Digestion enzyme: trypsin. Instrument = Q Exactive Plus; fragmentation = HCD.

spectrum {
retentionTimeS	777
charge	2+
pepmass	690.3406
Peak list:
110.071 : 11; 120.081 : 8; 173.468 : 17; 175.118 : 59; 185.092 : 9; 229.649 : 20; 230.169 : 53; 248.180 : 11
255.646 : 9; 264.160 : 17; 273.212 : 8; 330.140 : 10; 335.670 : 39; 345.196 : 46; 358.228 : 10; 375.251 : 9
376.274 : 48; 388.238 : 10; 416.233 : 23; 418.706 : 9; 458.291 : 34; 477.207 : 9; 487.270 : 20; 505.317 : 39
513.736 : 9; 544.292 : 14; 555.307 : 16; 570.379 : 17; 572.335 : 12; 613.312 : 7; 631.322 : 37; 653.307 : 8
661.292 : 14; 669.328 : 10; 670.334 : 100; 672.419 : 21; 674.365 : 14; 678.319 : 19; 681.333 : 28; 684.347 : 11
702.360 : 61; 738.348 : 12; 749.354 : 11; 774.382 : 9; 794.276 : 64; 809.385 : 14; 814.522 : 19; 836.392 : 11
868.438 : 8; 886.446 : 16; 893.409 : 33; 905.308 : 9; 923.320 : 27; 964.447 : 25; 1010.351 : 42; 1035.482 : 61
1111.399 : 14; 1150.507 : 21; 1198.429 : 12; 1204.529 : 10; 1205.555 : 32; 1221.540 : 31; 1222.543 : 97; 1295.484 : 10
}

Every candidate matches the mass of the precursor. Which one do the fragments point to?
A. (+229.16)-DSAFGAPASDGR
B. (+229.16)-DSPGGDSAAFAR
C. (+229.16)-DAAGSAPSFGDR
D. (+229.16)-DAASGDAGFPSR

The answer is (+229.16)-DAAGSAPSFGDR, option C. A count of matched b and y ions gives 4 for A, 4 for B, 15 for C and 10 for D.

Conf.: 99%
Annotation:
immonium F	120.08
y1	175.12
whole tag	230.17
y3-17	330.14
b1	345.20
a2	388.24
b2	416.23
y4-17	477.21
b3	487.27
b4	544.29
b5-18	613.31
b5	631.32
y6-17	661.29
a6	674.37
y6	678.32
precursor-18^2+	681.33
b6-18	684.35
b6	702.36
y7	749.35
y8	836.39
b8-18	868.44
b8	886.45
y9	893.41
y10	964.45
y11	1035.48
b11	1205.56